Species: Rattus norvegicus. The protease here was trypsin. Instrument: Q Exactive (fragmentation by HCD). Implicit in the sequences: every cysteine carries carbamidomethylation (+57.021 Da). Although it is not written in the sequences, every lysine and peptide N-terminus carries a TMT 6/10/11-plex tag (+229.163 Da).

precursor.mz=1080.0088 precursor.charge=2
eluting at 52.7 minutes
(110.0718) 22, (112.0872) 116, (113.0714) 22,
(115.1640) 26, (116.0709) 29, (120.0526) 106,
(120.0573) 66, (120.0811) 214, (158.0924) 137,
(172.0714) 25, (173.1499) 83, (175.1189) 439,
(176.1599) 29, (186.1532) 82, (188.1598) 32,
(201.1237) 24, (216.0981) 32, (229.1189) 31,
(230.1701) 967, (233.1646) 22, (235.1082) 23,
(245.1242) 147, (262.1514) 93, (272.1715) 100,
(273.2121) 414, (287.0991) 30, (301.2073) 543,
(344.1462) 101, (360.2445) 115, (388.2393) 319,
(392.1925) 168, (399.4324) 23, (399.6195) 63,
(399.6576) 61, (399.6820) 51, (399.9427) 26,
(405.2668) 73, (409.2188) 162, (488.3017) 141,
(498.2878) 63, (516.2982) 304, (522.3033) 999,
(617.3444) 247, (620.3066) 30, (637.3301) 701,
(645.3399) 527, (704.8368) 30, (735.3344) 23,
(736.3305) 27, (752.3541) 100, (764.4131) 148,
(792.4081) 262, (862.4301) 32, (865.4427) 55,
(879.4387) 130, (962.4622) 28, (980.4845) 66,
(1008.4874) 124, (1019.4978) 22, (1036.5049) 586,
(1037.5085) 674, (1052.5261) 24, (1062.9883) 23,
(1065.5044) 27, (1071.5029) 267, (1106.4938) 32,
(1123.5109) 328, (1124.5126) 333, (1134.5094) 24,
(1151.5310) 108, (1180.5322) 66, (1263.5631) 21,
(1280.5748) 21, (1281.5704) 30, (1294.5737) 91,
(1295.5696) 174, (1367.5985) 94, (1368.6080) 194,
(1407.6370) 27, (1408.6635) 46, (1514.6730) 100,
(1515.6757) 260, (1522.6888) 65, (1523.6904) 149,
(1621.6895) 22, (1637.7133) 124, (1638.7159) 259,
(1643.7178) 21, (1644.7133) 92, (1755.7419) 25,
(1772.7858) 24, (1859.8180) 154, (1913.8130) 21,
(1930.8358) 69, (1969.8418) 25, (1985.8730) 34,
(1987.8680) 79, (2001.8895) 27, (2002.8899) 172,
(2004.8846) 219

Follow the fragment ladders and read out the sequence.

The precursor at m/z 1080.0088, charge 2+, has a neutral mass of 2158.003 Da.

y series | from C-terminus | start H2O + H+ (19.018):
y1 175.1189: +156.1011 = R
y2 262.1514: +87.0325 = S
y3 409.2188: +147.0674 = F
y4 522.3033: +113.0845 = L/I
y5 637.3301: +115.0268 = D
y6 752.3541: +115.0240 = D
y7 865.4427: +113.0886 = L/I
y9 1036.5049: +171.0622 = tentatively G + N, order unknown
y10 1151.5310: +115.0261 = D
y11 1280.5748: +129.0438 = E
y12 1367.5985: +87.0237 = S
y13 1514.6730: +147.0745 = F
y14 1643.7178: +129.0448 = E
MH+ exceeds the last y ion by 515.29, corresponding to a gap, left open

b ions, from the N-terminus, starting at a proton (1.007):
b1 301.2073: +300.2000 = A with the terminal +229.16
b2 388.2393: +87.0320 = S
b3 516.2982: +128.0589 = Q
b4 645.3399: +129.0417 = E
b5 792.4081: +147.0682 = F
b6 879.4387: +87.0306 = S
b7 1008.4874: +129.0487 = E
b8 1123.5109: +115.0235 = D
b9 1180.5322: +57.0213 = G
b10 1294.5737: +114.0415 = N
b12 1522.6888: +228.1151 = tentatively D + L/I, or E + V, order unknown
b13 1637.7133: +115.0245 = D

So the match is ASQEFSEDGNLDDIFSR, and its mass works out to 2158.002 Da. The mass differences alone cannot distinguish L from I.

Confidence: near certain, 99%
Annotated peaks:
  112.0872 imm. R-NH3
  120.0811 imm. F
  158.0924 y(1)-NH3
  172.0714 internal GN
  175.1189 y(1)
  201.1237 internal LD-CO
  216.0981 internal SQ
  229.1189 internal LD
  230.1701 whole tag
  235.1082 internal FS
  245.1242 y(2)-NH3
  262.1514 y(2)
  273.2121 a(1)
  287.0991 internal DGN
  301.2073 b(1)
  344.1462 internal LDD
  360.2445 a(2)
  388.2393 b(2)
  392.1925 y(3)-NH3
  409.2188 y(3)
  488.3017 a(3)
  498.2878 b(3)-H2O
  516.2982 b(3)
  522.3033 y(4)
  617.3444 a(4)
  620.3066 y(5)-NH3
  637.3301 y(5)
  645.3399 b(4)
  735.3344 y(6)-NH3
  752.3541 y(6)
  764.4131 a(5)
  792.4081 b(5)
  865.4427 y(7)
  879.4387 b(6)
  962.4622 y(8)-NH3
  980.4845 a(7)
  1008.4874 b(7)
  1036.5049 y(9)
  1037.5085 y(9) M+1
  1071.5029 precursor-NH3^2+
  1106.4938 b(8)-NH3
  1123.5109 b(8)
  1124.5126 b(8) M+1
  1134.5094 y(10)-NH3
  1151.5310 y(10)
  1180.5322 b(9)
  1280.5748 y(11)
  1281.5704 y(11) M+1
  1294.5737 b(10)
  1367.5985 y(12)
  1514.6730 y(13)
  1522.6888 b(12)
  1637.7133 b(13)
  1643.7178 y(14)